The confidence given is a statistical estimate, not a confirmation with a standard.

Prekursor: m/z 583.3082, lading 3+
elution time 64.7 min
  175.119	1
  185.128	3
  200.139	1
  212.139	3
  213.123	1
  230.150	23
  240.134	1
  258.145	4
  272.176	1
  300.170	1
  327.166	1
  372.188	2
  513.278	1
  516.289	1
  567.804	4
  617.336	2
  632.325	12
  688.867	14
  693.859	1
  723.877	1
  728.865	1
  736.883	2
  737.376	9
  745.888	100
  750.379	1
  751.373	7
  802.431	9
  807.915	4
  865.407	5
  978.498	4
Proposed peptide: (+57.02)-SLNIERPTYTNLNR
How sure: 85%
Mods: carbamidomethylation on the N-terminus | Formula: C74H122N24O25 | Monoisotopic mass: 1746.9013 Da | Precursor mass error: +0.8 ppm | Intensity explained: 86% | Backbone bonds with an ion: 9 of 13 | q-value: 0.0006 | Order taken from the database: P7-Y9, N11-N13
Explained peaks: y1 at 175.119, a2 at 230.150, b2-H2O at 240.134, b2 at 258.145, b3 at 372.188, internal-NIER at 513.278, y4 at 516.289, y9(2+) at 567.804, y5 at 617.336, y10(2+) at 632.325, y11(2+) at 688.867, y12-H2O(2+) at 736.883, y12-NH3(2+) at 737.376, y12(2+) at 745.888, y13(2+) at 802.431, y8 at 978.498

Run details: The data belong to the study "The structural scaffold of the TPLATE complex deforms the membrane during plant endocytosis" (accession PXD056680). This sample is of Arabidopsis thaliana origin. The study determines the structure and flexibility of the plant TPLATE endocytic complex by integrative structural approaches including crosslinking mass spectrometry. The protease used was trypsin.